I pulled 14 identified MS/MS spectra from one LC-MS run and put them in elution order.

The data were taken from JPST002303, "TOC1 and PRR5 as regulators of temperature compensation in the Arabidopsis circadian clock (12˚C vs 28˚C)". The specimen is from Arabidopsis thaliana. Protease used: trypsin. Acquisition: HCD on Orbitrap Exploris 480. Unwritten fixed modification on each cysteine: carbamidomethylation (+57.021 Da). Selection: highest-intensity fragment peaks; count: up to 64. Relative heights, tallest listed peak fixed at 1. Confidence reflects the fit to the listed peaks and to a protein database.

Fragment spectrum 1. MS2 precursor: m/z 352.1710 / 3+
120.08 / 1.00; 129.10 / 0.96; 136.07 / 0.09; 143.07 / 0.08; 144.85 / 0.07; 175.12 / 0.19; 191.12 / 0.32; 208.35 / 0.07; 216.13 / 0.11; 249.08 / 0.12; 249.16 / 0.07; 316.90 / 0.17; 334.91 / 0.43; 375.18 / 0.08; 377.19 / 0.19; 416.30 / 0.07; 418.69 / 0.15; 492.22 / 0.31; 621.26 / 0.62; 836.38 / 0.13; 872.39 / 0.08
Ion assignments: y1 +R = 175.12, y3 +MA = 377.19, y4 +D = 492.22, y5 +E = 621.26, y6(2+) +K = 375.18, y7 +S = 836.38, y7(2+) = 418.69, a2 = 191.12, internal SK = 216.13, F immonium = 120.08
Peptide candidates:
- AFSKEDMAR [firm]
Calculated mass: 1053.4913 Da
Backbone bonds with an ion: 6 of 8

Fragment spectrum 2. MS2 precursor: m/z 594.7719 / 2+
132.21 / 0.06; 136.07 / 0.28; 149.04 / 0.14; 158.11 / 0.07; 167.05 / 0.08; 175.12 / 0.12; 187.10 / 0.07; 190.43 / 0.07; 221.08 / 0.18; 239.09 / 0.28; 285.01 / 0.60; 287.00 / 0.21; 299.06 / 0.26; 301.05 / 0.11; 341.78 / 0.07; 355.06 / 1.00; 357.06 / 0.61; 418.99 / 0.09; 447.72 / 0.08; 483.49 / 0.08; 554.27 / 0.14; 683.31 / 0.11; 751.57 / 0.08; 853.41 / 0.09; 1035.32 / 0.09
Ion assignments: y1 +R = 175.12, y4 +HQN = 554.27, y5 +E = 683.31, y7 +GI = 853.41, Y immonium = 136.07
Peptide candidates:
- DGYGIEHQNR [good]
Calculated mass: 1187.5319 Da
Backbone bonds with an ion: 4 of 9

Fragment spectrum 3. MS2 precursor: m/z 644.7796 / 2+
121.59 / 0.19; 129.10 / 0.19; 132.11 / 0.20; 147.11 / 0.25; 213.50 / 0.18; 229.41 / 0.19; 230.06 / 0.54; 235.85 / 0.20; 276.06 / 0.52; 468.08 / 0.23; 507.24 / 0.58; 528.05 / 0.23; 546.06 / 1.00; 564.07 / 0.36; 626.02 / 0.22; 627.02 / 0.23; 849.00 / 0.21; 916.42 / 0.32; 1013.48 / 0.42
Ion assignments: y1 +K = 147.11, y8 = 916.42, y9 +P = 1013.48, b2 +CD = 276.06, y1-H2O = 129.10
Peptide candidates:
- CDPAGHFYGHK [good]
Calculated mass: 1287.5455 Da
Backbone bonds with an ion: 3 of 10

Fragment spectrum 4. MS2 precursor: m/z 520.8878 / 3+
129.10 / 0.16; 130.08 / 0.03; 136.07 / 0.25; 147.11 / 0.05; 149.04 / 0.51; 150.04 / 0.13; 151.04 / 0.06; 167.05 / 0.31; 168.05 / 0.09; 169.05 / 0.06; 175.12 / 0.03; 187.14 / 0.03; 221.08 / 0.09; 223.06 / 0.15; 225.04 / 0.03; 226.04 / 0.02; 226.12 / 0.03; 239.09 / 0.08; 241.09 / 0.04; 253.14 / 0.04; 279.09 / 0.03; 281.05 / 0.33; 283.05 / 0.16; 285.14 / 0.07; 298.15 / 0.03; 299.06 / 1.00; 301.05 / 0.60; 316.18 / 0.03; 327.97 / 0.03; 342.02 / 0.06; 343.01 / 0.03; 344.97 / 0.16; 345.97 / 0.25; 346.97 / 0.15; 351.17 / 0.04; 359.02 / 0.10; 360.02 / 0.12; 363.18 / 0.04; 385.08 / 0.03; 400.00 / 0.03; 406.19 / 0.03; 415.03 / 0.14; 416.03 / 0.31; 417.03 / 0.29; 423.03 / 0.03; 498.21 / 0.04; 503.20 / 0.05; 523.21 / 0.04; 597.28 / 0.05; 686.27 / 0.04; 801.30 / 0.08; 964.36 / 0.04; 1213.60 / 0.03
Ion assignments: y1 +K = 147.11, y3 +TD = 363.18, y4 +C = 523.21, y5 +Y = 686.27, y6 +D = 801.30, y7 +Y = 964.36, b3 +VNH = 351.17, b4 +M(+15.99) = 498.21, b5 +V = 597.28, y1-H2O = 129.10, y1-NH3 = 130.08, b4-NH3(2+) = 241.09, Y immonium = 136.07
Peptide candidates:
- VNHM(+15.99)VYDYCTDK [good]
Calculated mass: 1559.6385 Da
Backbone bonds with an ion: 8 of 11

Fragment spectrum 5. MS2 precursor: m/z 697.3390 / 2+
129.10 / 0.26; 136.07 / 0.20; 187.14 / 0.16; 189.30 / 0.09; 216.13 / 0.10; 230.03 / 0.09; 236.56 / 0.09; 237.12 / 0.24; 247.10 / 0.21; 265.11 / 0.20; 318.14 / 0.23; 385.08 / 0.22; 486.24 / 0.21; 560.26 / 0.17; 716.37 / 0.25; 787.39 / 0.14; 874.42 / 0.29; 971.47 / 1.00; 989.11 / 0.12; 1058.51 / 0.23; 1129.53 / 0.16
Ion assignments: y5 = 560.26, y7 +GV = 716.37, y8 +A = 787.39, y9 +S = 874.42, y10 +P = 971.47, y10(2+) = 486.24, y11 +S = 1058.51, y12 +A = 1129.53, b2 +YT = 265.11, b2-H2O = 247.10, b3-H2O = 318.14, a2 = 237.12, Y immonium = 136.07
Peptide candidates:
- YTASPSAGVSSNPR [good]
Calculated mass: 1392.6634 Da
Backbone bonds with an ion: 7 of 13

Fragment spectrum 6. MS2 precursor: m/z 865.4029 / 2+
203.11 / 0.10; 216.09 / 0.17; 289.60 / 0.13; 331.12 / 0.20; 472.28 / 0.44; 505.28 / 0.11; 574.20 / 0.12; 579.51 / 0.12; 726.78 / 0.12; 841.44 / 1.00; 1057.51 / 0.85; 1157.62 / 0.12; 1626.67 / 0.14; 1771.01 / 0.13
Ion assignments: y4 = 472.28, y8 = 841.44, y10 +SE = 1057.51, b2 +SQ = 216.09, b3 +D = 331.12, b5 +QD = 574.20
Peptide candidates:
- SQDQDVSEPNSAPISR [good]
Calculated mass: 1728.7915 Da
Backbone bonds with an ion: 6 of 15

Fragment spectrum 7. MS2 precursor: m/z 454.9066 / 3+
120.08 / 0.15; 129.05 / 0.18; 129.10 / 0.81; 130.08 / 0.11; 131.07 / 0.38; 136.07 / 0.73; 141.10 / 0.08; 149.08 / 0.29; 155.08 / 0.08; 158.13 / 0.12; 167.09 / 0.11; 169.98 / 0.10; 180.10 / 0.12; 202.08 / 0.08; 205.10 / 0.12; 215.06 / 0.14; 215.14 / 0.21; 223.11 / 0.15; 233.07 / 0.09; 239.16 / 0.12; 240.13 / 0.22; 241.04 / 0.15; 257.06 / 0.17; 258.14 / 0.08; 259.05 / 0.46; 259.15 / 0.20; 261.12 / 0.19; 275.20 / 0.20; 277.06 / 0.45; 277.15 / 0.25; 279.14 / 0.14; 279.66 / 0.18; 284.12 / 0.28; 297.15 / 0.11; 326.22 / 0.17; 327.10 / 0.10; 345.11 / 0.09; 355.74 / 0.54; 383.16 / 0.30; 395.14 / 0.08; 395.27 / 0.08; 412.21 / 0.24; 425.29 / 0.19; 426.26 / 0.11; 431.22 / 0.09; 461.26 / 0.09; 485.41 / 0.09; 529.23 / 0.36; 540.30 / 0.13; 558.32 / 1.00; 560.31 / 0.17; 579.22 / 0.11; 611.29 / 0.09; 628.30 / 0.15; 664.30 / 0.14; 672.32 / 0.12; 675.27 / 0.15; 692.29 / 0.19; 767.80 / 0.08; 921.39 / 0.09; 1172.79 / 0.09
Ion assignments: y2 +KK = 275.20, y4 +GE = 461.26, y5 +P = 558.32, y5(2+) = 279.66, b2 +IM(+15.99) = 261.12, b5 +GPN = 529.23, b6 +Y = 692.29, y1-H2O = 129.10, y1-NH3 = 130.08, y5-H2O = 540.30, b6-CH4SO = 628.30, b6-NH3 = 675.27, a6 = 664.30, internal PGE = 284.12, internal PGEK = 412.21, internal YIPG = 431.22, Y immonium = 136.07
Peptide candidates:
- IM(+15.99)GPNYIPGEKK [good]
Calculated mass: 1361.7013 Da
Backbone bonds with an ion: 6 of 11

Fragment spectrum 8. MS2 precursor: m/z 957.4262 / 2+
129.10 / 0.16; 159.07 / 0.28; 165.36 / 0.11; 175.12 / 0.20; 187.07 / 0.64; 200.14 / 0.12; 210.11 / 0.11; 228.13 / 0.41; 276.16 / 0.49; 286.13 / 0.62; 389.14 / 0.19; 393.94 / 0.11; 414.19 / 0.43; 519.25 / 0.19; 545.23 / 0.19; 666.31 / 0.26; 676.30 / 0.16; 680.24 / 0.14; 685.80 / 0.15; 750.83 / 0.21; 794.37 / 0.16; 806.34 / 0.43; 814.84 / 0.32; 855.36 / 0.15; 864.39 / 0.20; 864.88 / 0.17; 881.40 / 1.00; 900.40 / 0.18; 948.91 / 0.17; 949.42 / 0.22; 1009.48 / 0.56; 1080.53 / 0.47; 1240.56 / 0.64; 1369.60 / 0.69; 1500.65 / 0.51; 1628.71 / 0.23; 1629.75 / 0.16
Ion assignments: y1 +R = 175.12, y2 +T = 276.16, y4 +NE = 519.25, y5 +F = 666.31, y6 +Q = 794.37, y7 +S = 881.40, y8 +K = 1009.48, y9 +A = 1080.53, y10 +C = 1240.56, y11 +E = 1369.60, y12 +M = 1500.65, y12(2+) = 750.83, y13 +Q = 1628.71, y13(2+) = 814.84, y14(2+) +V = 864.39, b2 +DA = 187.07, b3 +V = 286.13, b4 +Q = 414.19, b5 +M = 545.23, y11-H2O(2+) = 676.30, y13-NH3(2+) = 806.34, a2 = 159.07, precursor-NH3(2+) = 948.91, internal AK = 200.14, internal VQ = 228.13, internal QME = 389.14, precursor-NH3(2+)+i = 949.42
Peptide candidates:
- DAVQMECAKSQFNETR [firm]
Calculated mass: 1912.8407 Da
Backbone bonds with an ion: 13 of 15

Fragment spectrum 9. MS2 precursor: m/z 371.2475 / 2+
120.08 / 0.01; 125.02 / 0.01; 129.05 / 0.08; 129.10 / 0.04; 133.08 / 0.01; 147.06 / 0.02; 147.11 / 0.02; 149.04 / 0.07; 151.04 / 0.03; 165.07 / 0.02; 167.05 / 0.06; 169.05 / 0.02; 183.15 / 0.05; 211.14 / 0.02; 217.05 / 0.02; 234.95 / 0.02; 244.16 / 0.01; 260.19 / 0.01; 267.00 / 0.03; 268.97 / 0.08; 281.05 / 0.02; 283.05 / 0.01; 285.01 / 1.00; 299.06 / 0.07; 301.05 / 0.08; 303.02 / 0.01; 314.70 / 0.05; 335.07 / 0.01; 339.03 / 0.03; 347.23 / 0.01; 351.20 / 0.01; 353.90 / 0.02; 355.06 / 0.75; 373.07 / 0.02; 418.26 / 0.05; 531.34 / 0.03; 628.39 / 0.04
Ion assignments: y1 +K = 147.11, y2 +L = 260.19, y3 +S = 347.23, y4 +A = 418.26, y5 +I = 531.34, y6 +P = 628.39, y6(2+) = 314.70, b2 +IP = 211.14, y1-H2O = 129.10, a2 = 183.15
Peptide candidates:
- IPIASLK [good]
Calculated mass: 740.4796 Da
Backbone bonds with an ion: 6 of 6

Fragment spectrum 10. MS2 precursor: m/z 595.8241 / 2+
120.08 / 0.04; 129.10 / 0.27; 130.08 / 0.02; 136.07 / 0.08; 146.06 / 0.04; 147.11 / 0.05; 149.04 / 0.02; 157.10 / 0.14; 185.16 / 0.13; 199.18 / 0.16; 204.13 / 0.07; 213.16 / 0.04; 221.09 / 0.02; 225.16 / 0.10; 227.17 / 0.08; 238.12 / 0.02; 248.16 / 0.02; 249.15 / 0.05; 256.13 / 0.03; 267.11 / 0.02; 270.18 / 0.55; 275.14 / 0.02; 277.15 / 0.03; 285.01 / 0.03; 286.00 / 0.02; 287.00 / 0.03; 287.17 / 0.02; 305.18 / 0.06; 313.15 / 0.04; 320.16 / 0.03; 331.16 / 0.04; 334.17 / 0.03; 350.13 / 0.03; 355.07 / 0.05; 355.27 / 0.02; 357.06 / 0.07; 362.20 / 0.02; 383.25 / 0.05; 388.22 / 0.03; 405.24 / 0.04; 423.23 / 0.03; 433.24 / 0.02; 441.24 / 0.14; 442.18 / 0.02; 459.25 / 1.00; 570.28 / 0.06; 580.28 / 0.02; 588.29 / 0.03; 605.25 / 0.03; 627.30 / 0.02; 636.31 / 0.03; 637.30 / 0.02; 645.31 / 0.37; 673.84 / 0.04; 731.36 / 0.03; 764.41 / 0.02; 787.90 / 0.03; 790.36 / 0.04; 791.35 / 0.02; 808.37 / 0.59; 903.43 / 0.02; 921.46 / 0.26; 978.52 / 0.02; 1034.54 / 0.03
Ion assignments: y1 +K = 147.11, y2 +G = 204.13, y3 +T = 305.18, y4 +G = 362.20, y5 +P = 459.25, y6 +E = 588.29, y7 +G = 645.31, y8 +Y = 808.37, y9 +L = 921.46, y10 +I = 1034.54, b2 +GV = 157.10, b3 +I = 270.18, y1-NH3 = 130.08, y3-H2O = 287.17, y5-H2O = 441.24, y6-H2O = 570.28, y7-H2O = 627.30, y8-H2O = 790.36, y8-NH3 = 791.35, a2 = 129.10, internal VI-CO = 185.16, internal IL-CO = 199.18, internal VI = 213.16, internal IL = 227.17, internal PGT-H2O = 238.12, internal LY-CO = 249.15, internal PGT = 256.13, internal LY = 277.15, internal PGTG = 313.15, internal LYG = 334.17, internal YGE = 350.13, Y immonium = 136.07
Peptide candidates:
- GVILYGEPGTGK [firm]
Calculated mass: 1189.6343 Da
Backbone bonds with an ion: 10 of 11

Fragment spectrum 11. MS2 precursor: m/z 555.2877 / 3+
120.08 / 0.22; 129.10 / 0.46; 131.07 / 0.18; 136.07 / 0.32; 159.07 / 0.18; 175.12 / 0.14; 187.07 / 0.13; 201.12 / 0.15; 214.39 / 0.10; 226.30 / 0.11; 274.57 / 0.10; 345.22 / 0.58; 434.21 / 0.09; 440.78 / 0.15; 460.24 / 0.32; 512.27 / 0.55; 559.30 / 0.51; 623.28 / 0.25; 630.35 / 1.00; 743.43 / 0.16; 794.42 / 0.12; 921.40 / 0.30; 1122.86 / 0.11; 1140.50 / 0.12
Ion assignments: y1 +R = 175.12, y3 +IG = 345.22, y4 +D = 460.24, y6 +AV = 630.35, y7 +I = 743.43, b5 = 623.28, b8 +PSN = 921.40, y10-H2O(2+) = 512.27, internal IS = 201.12
Peptide candidates:
- M(+15.99)KM(+15.99)ISPSNIAVDIGR [good]
Calculated mass: 1662.8433 Da
Backbone bonds with an ion: 6 of 14

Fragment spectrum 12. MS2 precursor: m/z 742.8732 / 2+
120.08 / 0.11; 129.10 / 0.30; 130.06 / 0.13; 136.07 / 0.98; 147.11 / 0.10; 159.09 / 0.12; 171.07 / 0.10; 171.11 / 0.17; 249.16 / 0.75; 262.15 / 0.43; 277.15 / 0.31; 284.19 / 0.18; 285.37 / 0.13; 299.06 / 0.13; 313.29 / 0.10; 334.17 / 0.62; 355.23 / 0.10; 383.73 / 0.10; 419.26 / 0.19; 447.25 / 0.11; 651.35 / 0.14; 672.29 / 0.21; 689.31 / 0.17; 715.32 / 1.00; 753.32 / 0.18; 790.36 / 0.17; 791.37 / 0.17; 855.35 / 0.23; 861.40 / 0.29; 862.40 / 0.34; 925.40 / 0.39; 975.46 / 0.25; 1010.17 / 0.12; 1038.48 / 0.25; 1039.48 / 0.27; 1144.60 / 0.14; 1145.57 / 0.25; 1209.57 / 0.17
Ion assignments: y2 +SR = 262.15, y7 = 753.32, y9 +AT = 925.40, y10 +L = 1038.48, b2 +YL = 277.15, b3 +G = 334.17, b4 +L = 447.25, y7-CH4SO = 689.31, y8-CH4SO = 790.36, y9-CH4SO = 861.40, a2 = 249.16, a4 = 419.26, internal LG = 171.11, internal LGL = 284.19, internal GLLA = 355.23, Y immonium = 136.07, y8-CH4SO+i = 791.37, y10+i = 1039.48
Peptide candidates:
- YLGLLATGM(+15.99)TADSR [good]
Calculated mass: 1483.7341 Da
Backbone bonds with an ion: 6 of 13

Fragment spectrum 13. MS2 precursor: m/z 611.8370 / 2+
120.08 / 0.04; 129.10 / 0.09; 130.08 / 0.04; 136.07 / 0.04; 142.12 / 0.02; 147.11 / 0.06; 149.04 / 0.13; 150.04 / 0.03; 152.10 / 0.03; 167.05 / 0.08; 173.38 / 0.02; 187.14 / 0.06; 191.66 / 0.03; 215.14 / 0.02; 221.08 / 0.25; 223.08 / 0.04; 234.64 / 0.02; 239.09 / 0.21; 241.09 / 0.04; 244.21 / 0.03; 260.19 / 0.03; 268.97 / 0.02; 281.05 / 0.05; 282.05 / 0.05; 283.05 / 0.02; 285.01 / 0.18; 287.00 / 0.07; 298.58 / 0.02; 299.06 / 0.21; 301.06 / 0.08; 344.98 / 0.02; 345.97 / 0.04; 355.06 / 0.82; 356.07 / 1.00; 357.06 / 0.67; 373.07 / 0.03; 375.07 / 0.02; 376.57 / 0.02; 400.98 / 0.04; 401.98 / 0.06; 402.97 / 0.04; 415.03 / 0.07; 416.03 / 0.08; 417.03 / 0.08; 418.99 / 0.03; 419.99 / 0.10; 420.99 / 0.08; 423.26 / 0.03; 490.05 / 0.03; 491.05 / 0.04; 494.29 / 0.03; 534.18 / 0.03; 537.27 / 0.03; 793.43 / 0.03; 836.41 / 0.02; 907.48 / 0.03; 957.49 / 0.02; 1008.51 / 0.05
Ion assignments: y1 +K = 147.11, y2 +L = 260.19, y7 = 793.43, y8 +N = 907.48, b2 +LT = 215.14, y1-H2O = 129.10, y1-NH3 = 130.08, a2 = 187.14, Y immonium = 136.07
Peptide candidates:
- LTTNDALAYLK [good]
Calculated mass: 1221.6605 Da
Backbone bonds with an ion: 5 of 10

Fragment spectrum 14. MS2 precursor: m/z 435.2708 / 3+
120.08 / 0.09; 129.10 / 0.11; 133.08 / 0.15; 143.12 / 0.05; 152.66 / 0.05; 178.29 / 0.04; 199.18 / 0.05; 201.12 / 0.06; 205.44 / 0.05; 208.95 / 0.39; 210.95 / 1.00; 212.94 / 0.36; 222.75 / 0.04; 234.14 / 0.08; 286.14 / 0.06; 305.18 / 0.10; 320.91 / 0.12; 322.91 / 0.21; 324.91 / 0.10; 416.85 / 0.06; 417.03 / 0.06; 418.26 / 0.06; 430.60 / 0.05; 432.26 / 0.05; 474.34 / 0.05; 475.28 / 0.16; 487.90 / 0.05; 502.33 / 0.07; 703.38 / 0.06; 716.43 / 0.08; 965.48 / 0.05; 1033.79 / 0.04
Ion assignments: y2 +SK = 234.14, y3 +A = 305.18, y4 +L = 418.26, y5 +G = 475.28, y7 +DL = 703.38, b4 = 502.33, b6 +VD = 716.43, y1-H2O = 129.10, y4-NH3(2+) = 201.12, F immonium = 120.08
Peptide candidates:
- KLFLVDLGLASK [good]
Calculated mass: 1302.7911 Da
Backbone bonds with an ion: 7 of 11